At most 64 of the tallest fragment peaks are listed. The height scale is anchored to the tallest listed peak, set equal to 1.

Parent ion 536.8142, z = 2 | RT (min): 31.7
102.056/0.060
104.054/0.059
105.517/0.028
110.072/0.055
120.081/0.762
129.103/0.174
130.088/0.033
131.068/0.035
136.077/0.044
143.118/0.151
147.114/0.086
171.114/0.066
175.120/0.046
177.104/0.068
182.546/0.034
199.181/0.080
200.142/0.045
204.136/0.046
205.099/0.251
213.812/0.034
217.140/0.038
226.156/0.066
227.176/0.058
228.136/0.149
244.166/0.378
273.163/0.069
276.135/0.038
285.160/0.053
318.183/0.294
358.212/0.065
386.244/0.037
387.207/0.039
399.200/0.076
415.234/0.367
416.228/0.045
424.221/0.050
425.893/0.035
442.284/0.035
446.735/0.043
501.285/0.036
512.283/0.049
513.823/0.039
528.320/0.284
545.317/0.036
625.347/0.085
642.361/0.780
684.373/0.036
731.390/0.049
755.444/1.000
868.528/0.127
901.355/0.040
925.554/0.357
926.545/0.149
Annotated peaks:
ion	m/z
y1	147.114
y2	244.166
y3	358.212
y4	415.234
y5	528.320
y6	642.361
y7	755.444
y8	868.528
y9	925.554
b2	205.099
b3	318.183
b5	545.317
y1-H2O	129.103
y1-NH3	130.088
y2-H2O	226.156
y6-NH3	625.347
a2	177.104
int GI-CO	143.118
int GI	171.114
int IL-CO	199.181
int LN-CO	200.142
int IL	227.176
int LN	228.136
int NIG	285.160
int NIGN	399.200
F immonium	120.081
Candidate peptides:
1. FGILNIGNPK (prob. 99%)
Molecular formula: C50H81N13O13
Calculated monoisotopic mass: 1071.6077 Da
Precursor mass error: +5.7 ppm
Backbone bonds with an ion: 9 of 9
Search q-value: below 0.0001
Neutral mass: 1071.614 Da
Residues the ladder does not order: none

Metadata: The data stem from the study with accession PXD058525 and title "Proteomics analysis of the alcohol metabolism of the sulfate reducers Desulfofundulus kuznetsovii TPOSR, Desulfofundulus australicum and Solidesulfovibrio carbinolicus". Sample details: material: cells; genotype: wild type; treatment: electron donor: methanol; dose: 20 mM; medium: sulfate basal medium with cobalt and vitamin B12; time: mid-exponential phase. Digestion of the proteins employed trypsin. Acquisition details: instrument Orbitrap Exploris 480, fragmentation HCD.